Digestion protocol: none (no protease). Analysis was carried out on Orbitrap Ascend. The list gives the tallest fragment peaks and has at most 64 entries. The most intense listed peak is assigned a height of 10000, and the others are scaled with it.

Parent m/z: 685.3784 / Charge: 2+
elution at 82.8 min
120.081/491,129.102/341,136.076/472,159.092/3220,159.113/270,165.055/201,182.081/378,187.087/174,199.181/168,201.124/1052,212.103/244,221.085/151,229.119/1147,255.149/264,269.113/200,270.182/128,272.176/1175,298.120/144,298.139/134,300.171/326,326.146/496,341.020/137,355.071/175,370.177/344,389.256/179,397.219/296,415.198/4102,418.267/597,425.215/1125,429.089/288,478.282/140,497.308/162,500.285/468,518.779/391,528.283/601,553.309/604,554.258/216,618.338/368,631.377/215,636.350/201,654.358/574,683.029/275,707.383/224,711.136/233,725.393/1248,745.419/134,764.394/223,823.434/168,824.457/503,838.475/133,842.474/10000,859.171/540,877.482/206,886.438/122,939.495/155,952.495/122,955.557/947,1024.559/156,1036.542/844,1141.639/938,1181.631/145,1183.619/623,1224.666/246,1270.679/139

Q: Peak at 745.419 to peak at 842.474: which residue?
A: The gap is 97.055, which matches proline (P), residue mass 97.053.

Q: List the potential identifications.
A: VEWIPNNVKTAV, probability 99%

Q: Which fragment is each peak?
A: {"W immonium": 159.092, "a2": 201.124, "int PN": 212.103, "b2": 229.119, "int WI-CO": 272.176, "int WI": 300.171, "int PNN": 326.146, "b3": 415.198, "y4": 418.267, "int PNNV": 425.215, "y9++": 478.282, "a4": 500.285, "b4": 528.283, "int PNNVK": 553.309, "y6": 631.377, "int PNNVKT": 654.358, "y7": 745.419, "y8-H2O": 824.457, "y8": 842.474, "b8": 952.495, "y9": 955.557, "y10": 1141.639, "b10": 1181.631, "y11": 1270.679}

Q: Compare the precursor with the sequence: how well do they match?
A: theoretical_mz=685.3774; error=+1.5 ppm.

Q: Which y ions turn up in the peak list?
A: y4, y6, y7, y8, y9, y10 and y11.